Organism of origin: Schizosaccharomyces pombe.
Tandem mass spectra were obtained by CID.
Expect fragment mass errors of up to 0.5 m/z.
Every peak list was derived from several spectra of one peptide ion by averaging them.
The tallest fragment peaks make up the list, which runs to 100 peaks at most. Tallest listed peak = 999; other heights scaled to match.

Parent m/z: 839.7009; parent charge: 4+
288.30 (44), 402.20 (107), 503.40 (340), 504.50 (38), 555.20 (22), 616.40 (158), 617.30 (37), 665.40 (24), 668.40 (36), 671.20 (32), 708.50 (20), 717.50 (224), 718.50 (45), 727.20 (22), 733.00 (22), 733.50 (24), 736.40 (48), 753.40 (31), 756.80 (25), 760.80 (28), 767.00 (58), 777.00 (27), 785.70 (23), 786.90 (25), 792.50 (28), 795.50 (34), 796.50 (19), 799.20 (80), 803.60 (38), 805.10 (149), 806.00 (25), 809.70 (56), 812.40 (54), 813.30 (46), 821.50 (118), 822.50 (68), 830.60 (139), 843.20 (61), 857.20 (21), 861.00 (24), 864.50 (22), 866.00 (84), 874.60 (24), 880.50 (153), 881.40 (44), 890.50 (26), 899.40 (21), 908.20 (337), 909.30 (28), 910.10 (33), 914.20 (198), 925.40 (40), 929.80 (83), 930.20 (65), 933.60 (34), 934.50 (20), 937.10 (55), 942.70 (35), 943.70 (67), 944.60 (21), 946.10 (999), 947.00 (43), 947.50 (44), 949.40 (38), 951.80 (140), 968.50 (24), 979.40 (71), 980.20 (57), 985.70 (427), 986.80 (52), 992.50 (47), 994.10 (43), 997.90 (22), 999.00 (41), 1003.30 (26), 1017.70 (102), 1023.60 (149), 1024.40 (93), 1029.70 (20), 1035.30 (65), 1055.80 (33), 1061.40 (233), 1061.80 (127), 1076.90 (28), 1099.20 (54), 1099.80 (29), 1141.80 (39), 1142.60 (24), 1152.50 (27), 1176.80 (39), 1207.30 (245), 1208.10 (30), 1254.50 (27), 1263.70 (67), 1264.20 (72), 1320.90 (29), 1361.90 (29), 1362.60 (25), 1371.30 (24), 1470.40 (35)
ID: AQKPDM[Oxidation]DSPELLEFLKPIQSELLTITNIR (0.99)
Modified residues: oxidation on M6 | Elemental formula: C149H247N37O48S | Bond coverage: 11 of 28 | Protein's organism: Schizosaccharomyces pombe
Interpreted peaks: 288.30 = y2, 503.40 = y4, 504.50 = y4 13C, 616.40 = y5, 617.30 = y5 13C, 717.50 = y6, 718.50 = y6 13C, 830.60 = y7, 866.00 = b15++, 880.50 = b23+++, 914.20 = b24+++, 929.80 = b16++, 946.10 = b25-H2O+++, 968.50 = b9-H2O, 985.70 = b26+++, 1023.60 = b27+++, 1061.40 = b28+++, 1099.20 = b19++, 1207.30 = b21++, 1263.70 = b22++